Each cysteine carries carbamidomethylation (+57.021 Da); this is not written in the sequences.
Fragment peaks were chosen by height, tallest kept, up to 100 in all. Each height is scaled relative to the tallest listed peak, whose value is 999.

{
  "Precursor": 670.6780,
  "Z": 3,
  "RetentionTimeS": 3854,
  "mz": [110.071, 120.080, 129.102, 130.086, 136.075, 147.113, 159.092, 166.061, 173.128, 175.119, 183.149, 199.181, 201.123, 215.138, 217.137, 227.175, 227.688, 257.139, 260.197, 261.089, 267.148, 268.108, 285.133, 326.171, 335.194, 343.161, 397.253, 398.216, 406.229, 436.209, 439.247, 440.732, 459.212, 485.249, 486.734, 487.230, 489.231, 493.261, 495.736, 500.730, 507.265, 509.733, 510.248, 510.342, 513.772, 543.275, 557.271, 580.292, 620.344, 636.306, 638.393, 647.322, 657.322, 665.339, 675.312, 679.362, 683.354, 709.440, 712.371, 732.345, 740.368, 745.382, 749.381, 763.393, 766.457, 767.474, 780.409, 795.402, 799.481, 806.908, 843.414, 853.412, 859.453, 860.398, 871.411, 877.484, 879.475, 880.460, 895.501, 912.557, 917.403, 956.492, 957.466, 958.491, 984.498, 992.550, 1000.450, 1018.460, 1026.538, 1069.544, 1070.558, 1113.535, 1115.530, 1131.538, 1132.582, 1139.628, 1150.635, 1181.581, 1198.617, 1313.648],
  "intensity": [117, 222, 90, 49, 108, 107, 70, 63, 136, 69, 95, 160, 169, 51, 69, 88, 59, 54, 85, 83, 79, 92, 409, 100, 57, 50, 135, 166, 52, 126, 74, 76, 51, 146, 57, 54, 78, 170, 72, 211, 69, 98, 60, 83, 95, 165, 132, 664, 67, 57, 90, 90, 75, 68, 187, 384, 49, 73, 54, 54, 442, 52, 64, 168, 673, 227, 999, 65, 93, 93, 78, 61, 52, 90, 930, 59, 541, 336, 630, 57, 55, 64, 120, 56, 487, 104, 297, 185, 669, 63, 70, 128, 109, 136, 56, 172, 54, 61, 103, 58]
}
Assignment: FHISPTGMIMEGAQLHIK
Conf.: 99%
Chemical formula: C90H144N24O24S2
Precursor mass error: -5.2 ppm
Explained intensity: 47%
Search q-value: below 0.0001
From protein: Platelet endothelial cell adhesion molecule (PECAM1, P16284)
Position in protein: 238-255
Order not shown by the fragments: F1-H2, P5-T6
Explained peaks: 110.07 [imm. H], 120.08 [imm. F], 129.10 [y1-H2O], 130.09 [y1-NH3], 147.11 [y1], 173.13 [int IS-CO], 201.12 [int IS], 257.14 [a2], 260.20 [y2], 261.09 [int ME], 285.13 [b2], 343.16 [int SPTG], 397.25 [y3], 398.22 [b3], 436.21 [b8++], 439.25 [y8-H2O++], 485.25 [b4], 510.34 [y4], 513.77 [y9++], 638.39 [y5], 665.34 [b6-H2O], 683.35 [b6], 709.44 [y6], 712.37 [a7], 740.37 [b7], 763.39 [y14++], 766.46 [y7], 806.91 [y15++], 843.41 [a8], 853.41 [b8-H2O], 871.41 [b8], 877.48 [y8-H2O], 895.50 [y8], 984.50 [b9], 1026.54 [y9], 1115.53 [b10], 1139.63 [y10]

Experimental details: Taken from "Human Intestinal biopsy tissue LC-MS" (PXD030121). Sampled organism(s): Homo sapiens. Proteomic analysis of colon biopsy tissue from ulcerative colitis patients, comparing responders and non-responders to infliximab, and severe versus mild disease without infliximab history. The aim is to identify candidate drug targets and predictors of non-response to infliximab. Sample conditions: material: colon biopsy tissue; clinical group: severe ulcerative colitis; treatment: none (no infliximab history). Enzyme: trypsin. For these measurements the instrument was Orbitrap Exploris 480 and fragmentation was done by HCD.